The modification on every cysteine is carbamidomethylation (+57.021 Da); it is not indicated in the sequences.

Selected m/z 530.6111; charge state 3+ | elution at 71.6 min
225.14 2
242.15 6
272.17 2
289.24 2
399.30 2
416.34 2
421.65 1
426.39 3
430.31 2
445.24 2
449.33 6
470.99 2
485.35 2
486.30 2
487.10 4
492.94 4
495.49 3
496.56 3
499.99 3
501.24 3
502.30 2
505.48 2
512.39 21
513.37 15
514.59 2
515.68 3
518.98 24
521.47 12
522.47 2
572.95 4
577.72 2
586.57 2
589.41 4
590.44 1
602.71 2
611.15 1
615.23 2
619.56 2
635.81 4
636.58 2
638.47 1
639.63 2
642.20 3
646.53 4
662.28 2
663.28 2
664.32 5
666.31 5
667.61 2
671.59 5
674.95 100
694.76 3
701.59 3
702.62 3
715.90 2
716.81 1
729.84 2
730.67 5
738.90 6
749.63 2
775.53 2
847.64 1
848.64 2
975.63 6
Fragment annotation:
- b2, 242.15
- y2-NH3, 272.17
- y3, 426.39
- b9 2+, 501.24
- y8 2+, 515.68
- y9 2+, 572.95
- y4, 589.41
- y4 M+1, 590.44
- y10 2+, 646.53
- y11 2+, 674.95
- y12 2+, 738.90
Likeliest peptide: LQGFNTNILYHNR
ID confidence: 0.99
Mass error: +0.3 ppm | Matched intensity: 41% | Backbone bonds with an ion: 7 of 12 | Organism: Staphylococcus aureus

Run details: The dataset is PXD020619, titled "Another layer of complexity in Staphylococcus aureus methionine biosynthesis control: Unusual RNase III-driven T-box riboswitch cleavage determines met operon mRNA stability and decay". The sample was taken from Staphylococcus aureus subsp. aureus str. Newman. Cleaved with trypsin. Fragmentation = CID. The fragment scans are low resolution (about ±0.5 m/z).